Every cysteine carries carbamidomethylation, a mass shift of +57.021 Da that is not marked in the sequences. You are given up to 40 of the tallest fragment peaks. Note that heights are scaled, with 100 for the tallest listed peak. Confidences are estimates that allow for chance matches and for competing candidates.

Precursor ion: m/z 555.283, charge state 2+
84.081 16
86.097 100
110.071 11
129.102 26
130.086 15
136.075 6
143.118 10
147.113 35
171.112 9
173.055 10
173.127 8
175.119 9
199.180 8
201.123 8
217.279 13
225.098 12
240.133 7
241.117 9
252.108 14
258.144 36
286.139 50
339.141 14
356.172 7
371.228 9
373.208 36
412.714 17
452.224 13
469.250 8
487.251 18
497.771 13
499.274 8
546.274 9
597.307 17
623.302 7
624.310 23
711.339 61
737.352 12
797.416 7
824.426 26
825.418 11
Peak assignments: 84.081 -> Imm-K-NH3, 86.097 -> Imm-L/I, 110.071 -> Imm-H, 129.102 -> y1-H2O, 130.086 -> y1-NH3, 143.118 -> GL-CO internal, 147.113 -> y1, 171.112 -> GL internal, 173.055 -> b2, 173.127 -> LS-CO internal, 201.123 -> LS internal, 225.098 -> SH internal, 252.108 -> HN internal, 258.144 -> a3, 286.139 -> b3, 339.141 -> SHN internal, 356.172 -> y6++, 371.228 -> GLLS internal, 373.208 -> y3, 412.714 -> y7++, 452.224 -> LSHN internal, 469.250 -> y8++, 487.251 -> y4, 497.771 -> y9++, 546.274 -> precursor-H2O++, 624.310 -> y5, 711.339 -> y6, 737.352 -> b7, 824.426 -> y7
Proposed peptides:
1. N[Deamidated]GLLSHNPEK	99%
Molecular formula: C47H76N14O17 | Explained intensity: 86% | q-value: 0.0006 | Protein match: 55 kDa erythrocyte membrane protein (Mpp1, P70290) | Organism: Mus musculus | Neutral mass: 1108.551 Da | Stretches of unproven order: P8-E9

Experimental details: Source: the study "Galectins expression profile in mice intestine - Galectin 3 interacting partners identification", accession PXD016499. The sample is from Mus musculus. The sample: strain: C57BL/6; material: jejunum enterocytes. The peptides result from digestion with trypsin. Peptides were fragmented with HCD.